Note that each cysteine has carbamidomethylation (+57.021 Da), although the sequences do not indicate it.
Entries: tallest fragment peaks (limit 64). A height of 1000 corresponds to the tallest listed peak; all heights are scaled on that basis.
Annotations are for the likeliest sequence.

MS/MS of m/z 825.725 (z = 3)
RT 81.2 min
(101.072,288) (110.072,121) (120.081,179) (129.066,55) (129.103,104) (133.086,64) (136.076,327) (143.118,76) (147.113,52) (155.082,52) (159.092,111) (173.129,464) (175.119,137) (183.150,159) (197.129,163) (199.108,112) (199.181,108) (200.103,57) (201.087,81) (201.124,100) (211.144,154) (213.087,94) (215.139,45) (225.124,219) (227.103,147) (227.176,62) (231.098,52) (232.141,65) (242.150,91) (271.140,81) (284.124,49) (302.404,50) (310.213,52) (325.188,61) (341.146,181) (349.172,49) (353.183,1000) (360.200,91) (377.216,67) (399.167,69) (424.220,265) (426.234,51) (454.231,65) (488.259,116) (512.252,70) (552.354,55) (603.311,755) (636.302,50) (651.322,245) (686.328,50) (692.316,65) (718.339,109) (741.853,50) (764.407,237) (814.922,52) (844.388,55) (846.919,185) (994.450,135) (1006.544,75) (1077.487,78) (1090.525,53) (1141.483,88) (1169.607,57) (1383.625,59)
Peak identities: {"b3": 353.183, "y5": 603.311, "Q immonium": 101.072, "b4": 424.220, "b2": 225.124, "y13^2": 846.919, "F immonium": 120.081, "a2": 197.129, "internal-PI-28": 183.150, "internal-PI": 211.144, "internal-EP": 227.103, "y1": 175.119, "y8": 994.450, "internal-EP-28": 199.108, "y6": 718.339, "internal-DP": 213.087, "internal-LQ": 242.150, "y9": 1141.483, "internal-AE": 201.087, "y9-64": 1077.487, "y3": 377.216, "y10^2": 692.316, "a3": 325.188, "y10": 1383.625, "internal-QA": 200.103, "internal-PIVK(+114.04)": 552.354, "internal-PIV": 310.213, "internal-ET": 231.098, "y13-64^2": 814.922, "y11^2": 741.853, "b6-18": 636.302}
Matches: {"(-17.03)-QLQAETEPIVK(+114.04)M(+15.99)FEDPETTR": "90%"}
PTMs: cyclisation to pyroglutamate on the N-terminus, a diglycine remnant of ubiquitin on K11 and oxidation on M12 | Theoretical neutral mass: 2474.1635 Da | Intensity explained: 59% | Bonds covered: 12 of 19 | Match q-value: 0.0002 | From protein: Eukaryotic translation initiation factor 3 subunit E (EIF3E, P60228) | Location: 83-102 | Order taken from the database: Q1-L2, E5-E7, P8-I9, F13-E14, P16-E17

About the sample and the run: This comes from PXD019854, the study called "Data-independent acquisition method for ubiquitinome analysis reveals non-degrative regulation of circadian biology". The sample is from Homo sapiens. Sample conditions: strain: U2OS; material: cells; treatment: MG132 (proteasome inhibitor); dose: 10 µM; time: 4 h; medium: DMEM with 10% fetal bovine serum; extract: diGly (K-ε-GG) antibody enrichment; fraction: pool P1. Digestion enzyme: trypsin. Fragmentation by HCD; spectra measured on Q Exactive.